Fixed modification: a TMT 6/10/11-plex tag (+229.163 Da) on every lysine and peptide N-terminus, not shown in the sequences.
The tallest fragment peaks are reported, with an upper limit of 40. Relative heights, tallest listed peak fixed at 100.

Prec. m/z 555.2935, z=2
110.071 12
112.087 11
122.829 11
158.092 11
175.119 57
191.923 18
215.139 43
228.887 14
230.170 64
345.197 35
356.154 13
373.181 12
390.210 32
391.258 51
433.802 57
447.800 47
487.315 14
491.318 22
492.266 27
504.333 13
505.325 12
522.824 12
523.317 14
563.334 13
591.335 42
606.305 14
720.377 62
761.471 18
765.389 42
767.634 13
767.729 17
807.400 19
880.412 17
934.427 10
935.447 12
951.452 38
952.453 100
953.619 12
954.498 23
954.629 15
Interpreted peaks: 175.119 -> y1; 390.210 -> y3; 765.389 -> y6; 345.197 -> b1; 492.266 -> b2; 591.335 -> b3; 720.377 -> b4; 158.092 -> y1-NH3; 373.181 -> y3-NH3; 563.334 -> a3; 112.087 -> imm(R-NH3); 230.170 -> whole tag
Proposed sequence: DFVESQR
Reliability: 0.99
Modified residues: only the fixed ones
Chemical formula: C45[13C]4H77N12[15N]O16
Theoretical neutral mass: 1108.5716 Da
Error: +0.8 ppm
Stretches of unproven order: S5-Q6

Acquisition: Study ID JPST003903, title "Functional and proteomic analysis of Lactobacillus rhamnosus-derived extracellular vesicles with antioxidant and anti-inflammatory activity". The sample is from Lacticaseibacillus rhamnosus. Proteolysis: trypsin. The spectra were recorded with HCD fragmentation.